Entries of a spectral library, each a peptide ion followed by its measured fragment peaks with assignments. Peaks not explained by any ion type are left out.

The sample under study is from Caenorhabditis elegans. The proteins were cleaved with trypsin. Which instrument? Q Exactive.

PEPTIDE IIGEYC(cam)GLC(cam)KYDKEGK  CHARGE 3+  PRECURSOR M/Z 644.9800
136.075 13 imm. Y
147.113 2 y1+
199.180 58 a2+
204.134 12 y2+
227.175 14 b2+
315.167 4 y3-H2O+
333.175 4 y3+
461.270 5 y4+
576.300 4 b5+
679.314 4 b11++
760.850 19 y12++
844.871 10 y14-H2O++
845.372 12 y14-NH3++
853.879 100 y14++
910.417 22 y15++
1027.473 6 y8+
1197.596 14 y10+
1357.605 5 b11+
Reliability: confident

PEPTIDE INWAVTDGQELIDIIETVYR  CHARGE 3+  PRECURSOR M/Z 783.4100
228.135 14 b2+
338.180 14 y2+
342.201 8 internal LID
538.299 31 y4+
584.316 12 b5+
667.339 67 y5+
780.424 78 y6+
893.512 27 y7+
1008.534 100 y8+
1097.501 14 b10-NH3+
1114.512 11 b10+
1121.619 47 y9+
1234.692 9 y10+
Reliability: confident

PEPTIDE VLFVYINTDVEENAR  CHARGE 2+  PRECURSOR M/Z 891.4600
136.076 20 imm. Y
175.119 24 y1+
213.160 36 b2+
244.091 19 internal EN
360.227 79 b3+
832.379 35 y7+
1047.463 89 y9+
1160.543 42 y10+
1276.658 73 b11-NH3+
1323.606 100 y11+
Reliability: confident